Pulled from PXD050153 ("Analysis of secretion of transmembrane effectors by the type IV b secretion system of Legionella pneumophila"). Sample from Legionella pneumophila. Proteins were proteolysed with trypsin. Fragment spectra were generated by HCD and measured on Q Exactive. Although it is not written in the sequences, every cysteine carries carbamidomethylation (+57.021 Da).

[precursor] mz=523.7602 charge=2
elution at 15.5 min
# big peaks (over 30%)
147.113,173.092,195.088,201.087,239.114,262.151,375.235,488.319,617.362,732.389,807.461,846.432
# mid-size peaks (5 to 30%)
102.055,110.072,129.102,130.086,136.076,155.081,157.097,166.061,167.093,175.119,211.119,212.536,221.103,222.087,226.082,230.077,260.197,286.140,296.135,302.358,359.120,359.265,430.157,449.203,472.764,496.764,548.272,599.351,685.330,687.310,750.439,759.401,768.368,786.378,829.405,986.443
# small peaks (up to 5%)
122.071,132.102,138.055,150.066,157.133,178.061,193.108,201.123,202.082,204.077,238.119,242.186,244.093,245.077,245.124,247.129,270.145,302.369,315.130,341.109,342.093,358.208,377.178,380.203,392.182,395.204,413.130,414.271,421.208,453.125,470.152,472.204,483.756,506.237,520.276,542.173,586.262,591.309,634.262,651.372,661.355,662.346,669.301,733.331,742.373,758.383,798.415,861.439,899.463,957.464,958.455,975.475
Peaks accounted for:
- 175.119: y1
- 262.151: y2
- 375.235: y3
- 488.319: y4
- 617.362: y5
- 732.389: y6
- 846.432: y7
- 975.475: y8
- 201.087: b2
- 315.130: b3
- 430.157: b4
- 245.124: y2-17
- 358.208: y3-17
- 599.351: y5-18
- 829.405: y7-17
- 957.464: y8-18
- 958.455: y8-17
- 413.130: b4-17
- 542.173: b5-17
- 173.092: a2
- 341.109: internal-END-18
- 359.120: internal-END
- 472.204: internal-NDEI
- 102.055: immonium E
Hits: {"AENDEILSR": 0.99}
PTMs: none
Molecular formula: C42H71N13O18
Monoisotopic mass: 1045.5040 Da
Explained intensity: 43%
Cleavages seen: 8 of 8
Measured neutral mass: 1045.506 Da
Residues whose order the peaks leave open: none